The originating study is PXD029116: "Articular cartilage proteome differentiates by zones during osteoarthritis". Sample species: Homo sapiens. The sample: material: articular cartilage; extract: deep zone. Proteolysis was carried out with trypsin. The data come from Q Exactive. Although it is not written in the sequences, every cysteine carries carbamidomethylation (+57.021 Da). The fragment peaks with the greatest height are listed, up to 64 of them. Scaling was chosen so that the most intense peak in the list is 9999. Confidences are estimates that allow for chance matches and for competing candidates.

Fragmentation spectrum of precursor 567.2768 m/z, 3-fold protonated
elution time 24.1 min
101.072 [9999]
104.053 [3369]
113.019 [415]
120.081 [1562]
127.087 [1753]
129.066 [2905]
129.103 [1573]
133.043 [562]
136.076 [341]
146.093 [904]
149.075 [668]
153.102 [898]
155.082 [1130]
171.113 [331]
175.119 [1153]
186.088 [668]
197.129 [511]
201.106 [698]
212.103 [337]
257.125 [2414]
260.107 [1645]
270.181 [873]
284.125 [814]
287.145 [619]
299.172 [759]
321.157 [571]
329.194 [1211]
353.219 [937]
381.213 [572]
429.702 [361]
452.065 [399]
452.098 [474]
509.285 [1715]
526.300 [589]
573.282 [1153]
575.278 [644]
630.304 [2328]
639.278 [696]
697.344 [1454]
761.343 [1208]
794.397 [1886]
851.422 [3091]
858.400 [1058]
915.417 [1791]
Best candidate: GAQLGVMQGPMGPM[Oxidation]GPR - uncertain; GAQLGVMQGPMGP[Oxidation]MGPR - uncertain
The site of the modification is ambiguous.
Protein: Collagen alpha-1(II) chain (COL2A1, P02458)
Position in protein: 193-209
Protein's organism: Homo sapiens
Neutral mass: 1698.809 Da
Peak assignments (best match): a2 101.072, M immonium 104.053, internal GP-CO 127.087, b2 129.066, internal GP 155.082, internal LG 171.113, y1 175.119, internal QG 186.088, b3 257.125, internal MQ 260.107, internal LGV 270.181, y5++ 287.145, internal QLG 299.172, y3 329.194, y8++ 429.702, y5-CH4SO 509.285, b6 526.300, y5 573.282, y6 630.304, y7-CH4SO 697.344, y7 761.343, y8-CH4SO 794.397, y9-CH4SO 851.422, y8 858.400, y9 915.417